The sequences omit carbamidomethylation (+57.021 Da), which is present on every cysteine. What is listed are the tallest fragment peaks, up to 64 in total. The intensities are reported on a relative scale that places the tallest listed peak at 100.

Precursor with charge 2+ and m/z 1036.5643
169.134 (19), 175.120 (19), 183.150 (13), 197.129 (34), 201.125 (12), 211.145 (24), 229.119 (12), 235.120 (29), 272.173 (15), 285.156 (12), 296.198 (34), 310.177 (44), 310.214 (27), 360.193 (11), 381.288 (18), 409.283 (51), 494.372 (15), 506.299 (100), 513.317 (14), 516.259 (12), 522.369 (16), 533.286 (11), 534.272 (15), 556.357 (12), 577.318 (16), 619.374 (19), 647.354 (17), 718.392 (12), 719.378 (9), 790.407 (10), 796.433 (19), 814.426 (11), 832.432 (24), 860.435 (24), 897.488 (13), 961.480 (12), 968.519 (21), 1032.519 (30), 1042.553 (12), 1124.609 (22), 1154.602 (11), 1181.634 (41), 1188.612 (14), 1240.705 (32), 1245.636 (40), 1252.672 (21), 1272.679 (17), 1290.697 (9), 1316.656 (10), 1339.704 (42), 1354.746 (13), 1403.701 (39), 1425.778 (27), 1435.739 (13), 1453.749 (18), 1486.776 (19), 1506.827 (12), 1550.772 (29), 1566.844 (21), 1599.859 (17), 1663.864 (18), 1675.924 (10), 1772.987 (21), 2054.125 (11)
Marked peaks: 506.299 = y4 | 310.177 = y2 | 1240.705 = y10 | 310.214 = internal LPV | 1425.778 = y12 | 832.432 = b8 | 1566.844 = b14 | 1772.987 = y15 | 619.374 = y5 | 1453.749 = b13 | 1663.864 = b15 | 647.354 = b6 | 1272.679 = b12-H2O | 534.272 = b5 | 1354.746 = y11 | 1435.739 = b13-H2O | 1042.553 = b10 | 229.119 = b2 | 516.259 = b5-H2O | 718.392 = b7 | 201.125 = a2 | 533.286 = internal PHLAN | 814.426 = b8-H2O | 360.193 = internal PVY | 1675.924 = y14 | 1290.697 = b12
Match: EVAPHLANPLTFYLPVYK (0.99)
Mods: none | Molecular formula: C101H150N22O25 | Share of listed intensity explained: 40% | Bond coverage: 13 of 17 | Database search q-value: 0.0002 | From protein: Aerobic glycerol-3-phosphate dehydrogenase (glpD2, A0ABY3ZA67) | Position in protein: 107-124 | Measured neutral mass: 2071.114 Da | Residues whose order the peaks leave open: E1-V2, P9-L10, T11-F12, Y17-K18

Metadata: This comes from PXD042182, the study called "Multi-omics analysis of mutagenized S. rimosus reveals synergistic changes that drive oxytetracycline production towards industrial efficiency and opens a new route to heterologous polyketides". The sample under study is from Streptomyces rimosus subsp. rimosus. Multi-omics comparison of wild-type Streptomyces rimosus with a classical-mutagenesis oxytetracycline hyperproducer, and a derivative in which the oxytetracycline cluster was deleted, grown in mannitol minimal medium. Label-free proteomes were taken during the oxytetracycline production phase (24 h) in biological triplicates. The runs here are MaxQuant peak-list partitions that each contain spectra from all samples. Sample conditions: material: cells. Peptides were produced with trypsin as the protease. Data acquired on Q Exactive HF. The peak lists were processed by MaxQuant, which moves fragments of known charge to their 1+ m/z.